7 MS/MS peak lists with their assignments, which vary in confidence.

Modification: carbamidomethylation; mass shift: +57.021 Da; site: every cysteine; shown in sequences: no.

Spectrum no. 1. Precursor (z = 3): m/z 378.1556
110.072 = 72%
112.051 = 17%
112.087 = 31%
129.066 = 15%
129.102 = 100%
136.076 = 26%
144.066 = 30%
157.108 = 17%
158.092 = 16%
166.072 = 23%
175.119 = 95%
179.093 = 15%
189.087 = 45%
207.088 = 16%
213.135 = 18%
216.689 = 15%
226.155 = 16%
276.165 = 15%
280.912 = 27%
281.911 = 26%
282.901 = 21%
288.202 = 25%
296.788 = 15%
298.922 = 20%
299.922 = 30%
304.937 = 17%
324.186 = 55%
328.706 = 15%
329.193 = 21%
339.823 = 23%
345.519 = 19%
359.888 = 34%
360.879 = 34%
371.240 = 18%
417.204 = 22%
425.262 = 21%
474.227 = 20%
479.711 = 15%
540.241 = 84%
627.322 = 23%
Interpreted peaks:
175.119	y1
288.202	y2
425.262	y3
213.135	y3++
627.322	y5
157.108	y1-H2O
158.092	y1-NH3
417.204	y7-H3PO4++
474.227	y8-H3PO4++
110.072	immonium H
112.087	immonium R-NH3
Hits:
* SNS(ph)HSDHIR | very likely, 95%
Species: Homo sapiens
Order taken from the database: S1-H4, S5-D6

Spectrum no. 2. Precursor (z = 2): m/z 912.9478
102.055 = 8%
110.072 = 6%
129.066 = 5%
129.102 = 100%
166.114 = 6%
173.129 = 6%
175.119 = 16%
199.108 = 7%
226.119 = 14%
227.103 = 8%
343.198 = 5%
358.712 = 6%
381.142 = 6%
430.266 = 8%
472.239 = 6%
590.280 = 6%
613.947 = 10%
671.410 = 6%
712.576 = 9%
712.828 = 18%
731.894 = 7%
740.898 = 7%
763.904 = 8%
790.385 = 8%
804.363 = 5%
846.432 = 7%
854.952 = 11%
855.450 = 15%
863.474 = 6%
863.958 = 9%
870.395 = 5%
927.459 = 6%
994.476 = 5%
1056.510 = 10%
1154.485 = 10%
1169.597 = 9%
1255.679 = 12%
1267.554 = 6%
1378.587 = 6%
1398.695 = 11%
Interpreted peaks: -
Hits: no confident match

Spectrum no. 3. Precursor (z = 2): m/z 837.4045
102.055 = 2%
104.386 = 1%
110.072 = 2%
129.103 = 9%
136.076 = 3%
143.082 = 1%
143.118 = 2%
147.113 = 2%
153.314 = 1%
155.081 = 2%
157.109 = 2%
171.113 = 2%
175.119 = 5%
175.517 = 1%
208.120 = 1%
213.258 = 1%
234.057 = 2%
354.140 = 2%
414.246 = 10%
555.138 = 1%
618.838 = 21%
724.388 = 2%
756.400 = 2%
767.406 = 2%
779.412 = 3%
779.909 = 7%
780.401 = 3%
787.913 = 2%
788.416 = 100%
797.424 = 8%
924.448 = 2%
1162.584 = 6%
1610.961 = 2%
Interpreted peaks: -
Hits: none found

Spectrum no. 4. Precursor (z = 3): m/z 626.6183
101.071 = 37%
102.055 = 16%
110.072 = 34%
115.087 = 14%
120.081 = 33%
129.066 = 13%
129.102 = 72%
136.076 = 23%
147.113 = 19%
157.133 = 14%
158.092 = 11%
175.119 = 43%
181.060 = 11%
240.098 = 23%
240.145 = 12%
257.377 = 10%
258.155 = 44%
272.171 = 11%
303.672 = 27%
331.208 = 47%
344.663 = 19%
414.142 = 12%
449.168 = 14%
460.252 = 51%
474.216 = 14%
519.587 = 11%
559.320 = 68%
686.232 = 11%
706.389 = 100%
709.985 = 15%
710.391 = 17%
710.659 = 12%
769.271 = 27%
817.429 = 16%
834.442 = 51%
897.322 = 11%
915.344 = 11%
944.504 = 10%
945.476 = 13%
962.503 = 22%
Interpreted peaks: -
Hits: no peptide assigned

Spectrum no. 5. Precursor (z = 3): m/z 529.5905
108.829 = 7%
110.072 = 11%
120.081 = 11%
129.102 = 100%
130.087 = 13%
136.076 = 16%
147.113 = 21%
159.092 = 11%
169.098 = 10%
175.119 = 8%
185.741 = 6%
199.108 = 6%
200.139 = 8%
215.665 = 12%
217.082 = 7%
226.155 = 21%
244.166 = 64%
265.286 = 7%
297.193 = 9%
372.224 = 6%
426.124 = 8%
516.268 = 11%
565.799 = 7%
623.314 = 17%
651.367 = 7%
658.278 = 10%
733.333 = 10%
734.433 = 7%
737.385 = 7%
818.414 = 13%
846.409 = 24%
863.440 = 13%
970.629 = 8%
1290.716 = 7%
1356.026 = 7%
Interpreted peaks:
147.113	y1
244.166	y2
129.102	y1-H2O
130.087	y1-NH3
226.155	y2-H2O
733.333	b6-H3PO4
846.409	b7-H3PO4
516.268	b9-H3PO4++
565.799	b10-H3PO4++
623.314	b11-H3PO4++
136.076	immonium Y
Hits:
* SQRYES(ph)LKGVDPK | toss-up, 60%
* S(ph)QRYESLKGVDPK | long shot, 35%
Localization is not certain.
Species: Homo sapiens

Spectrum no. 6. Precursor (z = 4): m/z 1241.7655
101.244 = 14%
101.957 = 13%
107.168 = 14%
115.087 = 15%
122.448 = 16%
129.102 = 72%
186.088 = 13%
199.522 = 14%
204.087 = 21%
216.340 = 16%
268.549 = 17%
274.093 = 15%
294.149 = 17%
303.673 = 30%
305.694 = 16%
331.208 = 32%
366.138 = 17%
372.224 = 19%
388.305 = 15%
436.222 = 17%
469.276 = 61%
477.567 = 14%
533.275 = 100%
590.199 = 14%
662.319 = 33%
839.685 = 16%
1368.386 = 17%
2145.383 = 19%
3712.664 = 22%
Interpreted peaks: -
Hits: none found

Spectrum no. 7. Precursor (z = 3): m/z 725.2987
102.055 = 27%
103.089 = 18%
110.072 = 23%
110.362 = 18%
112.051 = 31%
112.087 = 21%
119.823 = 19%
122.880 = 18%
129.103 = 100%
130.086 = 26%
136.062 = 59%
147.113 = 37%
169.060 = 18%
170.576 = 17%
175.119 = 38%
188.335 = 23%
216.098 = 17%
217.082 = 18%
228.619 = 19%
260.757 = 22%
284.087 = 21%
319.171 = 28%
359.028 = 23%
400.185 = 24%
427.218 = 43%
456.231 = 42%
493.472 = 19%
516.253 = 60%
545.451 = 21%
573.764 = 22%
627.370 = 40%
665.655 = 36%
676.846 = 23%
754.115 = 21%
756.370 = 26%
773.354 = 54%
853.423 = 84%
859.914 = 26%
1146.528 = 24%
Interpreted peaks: -
Hits: unassigned

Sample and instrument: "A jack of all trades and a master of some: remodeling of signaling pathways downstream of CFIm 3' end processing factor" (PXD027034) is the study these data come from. Sample: Homo sapiens. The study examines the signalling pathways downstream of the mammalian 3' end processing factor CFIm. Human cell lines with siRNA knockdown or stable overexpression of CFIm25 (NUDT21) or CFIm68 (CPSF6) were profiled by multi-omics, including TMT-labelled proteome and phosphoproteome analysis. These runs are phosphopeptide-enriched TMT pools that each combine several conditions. Instrument for these spectra: Q Exactive HF.